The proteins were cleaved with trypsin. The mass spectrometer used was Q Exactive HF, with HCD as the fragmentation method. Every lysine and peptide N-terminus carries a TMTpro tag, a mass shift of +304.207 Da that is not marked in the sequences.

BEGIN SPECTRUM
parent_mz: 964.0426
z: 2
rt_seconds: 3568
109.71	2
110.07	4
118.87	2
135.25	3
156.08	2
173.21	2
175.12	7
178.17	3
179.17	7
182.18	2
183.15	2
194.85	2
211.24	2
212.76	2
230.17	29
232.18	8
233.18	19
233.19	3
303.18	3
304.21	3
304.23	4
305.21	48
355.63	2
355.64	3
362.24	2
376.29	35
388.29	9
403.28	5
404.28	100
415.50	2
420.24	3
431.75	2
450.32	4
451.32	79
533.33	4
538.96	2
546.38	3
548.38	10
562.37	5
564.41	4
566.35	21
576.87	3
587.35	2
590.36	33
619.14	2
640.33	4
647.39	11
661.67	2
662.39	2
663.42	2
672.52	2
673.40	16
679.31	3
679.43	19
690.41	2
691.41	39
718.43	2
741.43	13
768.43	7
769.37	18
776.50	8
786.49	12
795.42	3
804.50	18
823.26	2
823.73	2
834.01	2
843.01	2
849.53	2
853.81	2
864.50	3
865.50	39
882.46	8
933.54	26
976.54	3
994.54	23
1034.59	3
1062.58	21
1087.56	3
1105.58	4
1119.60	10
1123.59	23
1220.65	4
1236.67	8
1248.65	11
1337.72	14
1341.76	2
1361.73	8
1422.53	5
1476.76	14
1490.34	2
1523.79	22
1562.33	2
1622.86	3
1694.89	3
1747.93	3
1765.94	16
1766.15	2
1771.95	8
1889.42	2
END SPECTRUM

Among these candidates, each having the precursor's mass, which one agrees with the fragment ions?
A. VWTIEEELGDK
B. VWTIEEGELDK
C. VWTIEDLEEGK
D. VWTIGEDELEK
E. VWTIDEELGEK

It is B, VWTIEEGELDK.

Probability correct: 99%
Matched peaks: 305.21 (tag ion); 376.29 (a1); 404.28 (b1); 451.32 (y1); 562.37 (a2); 566.35 (y2); 590.36 (b2); 663.42 (a3); 673.40 (b3-H2O); 679.43 (y3); 691.41 (b3); 776.50 (a4); 786.49 (b4-H2O); 804.50 (b4); 865.50 (y5); 933.54 (b5); 976.54 (y6-H2O); 994.54 (y6); 1034.59 (a6); 1062.58 (b6); 1105.58 (y7-H2O); 1119.60 (b7); 1123.59 (y7); 1220.65 (a8); 1236.67 (y8); 1248.65 (b8); 1337.72 (y9); 1361.73 (b9); 1476.76 (b10); 1523.79 (y10)